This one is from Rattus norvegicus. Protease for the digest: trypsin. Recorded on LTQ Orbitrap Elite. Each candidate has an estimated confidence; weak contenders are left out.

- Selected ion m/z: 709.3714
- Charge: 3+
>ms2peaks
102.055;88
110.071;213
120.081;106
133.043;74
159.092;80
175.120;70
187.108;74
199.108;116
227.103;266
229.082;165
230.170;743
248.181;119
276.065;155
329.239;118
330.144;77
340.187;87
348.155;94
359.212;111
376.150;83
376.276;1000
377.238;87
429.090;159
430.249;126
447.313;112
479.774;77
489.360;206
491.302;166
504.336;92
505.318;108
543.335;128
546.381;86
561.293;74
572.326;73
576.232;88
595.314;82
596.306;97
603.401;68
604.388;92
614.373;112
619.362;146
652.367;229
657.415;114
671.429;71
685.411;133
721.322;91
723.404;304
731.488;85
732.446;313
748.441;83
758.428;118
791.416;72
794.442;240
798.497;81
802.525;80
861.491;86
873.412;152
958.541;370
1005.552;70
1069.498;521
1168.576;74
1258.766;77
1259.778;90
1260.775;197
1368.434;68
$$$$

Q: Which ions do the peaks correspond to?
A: 376.276 -> y1, 230.170 -> whole tag, 1069.498 -> b7, 958.541 -> y6, 732.446 -> y4, 723.404 -> b4, 794.442 -> b5, 652.367 -> b3, 491.302 -> y2, 619.362 -> y3, 120.081 -> imm(F), 102.055 -> imm(E), 377.238 -> b1, 340.187 -> internal-PEL, 861.491 -> y5, 479.774 -> y6(2+), 133.043 -> imm(C(cam)), 1168.576 -> b8

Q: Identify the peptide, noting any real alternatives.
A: (+229.16)-FFQAAC(+57.02)DVPELQDK(+229.16)
Estimated confidence: confident, 99%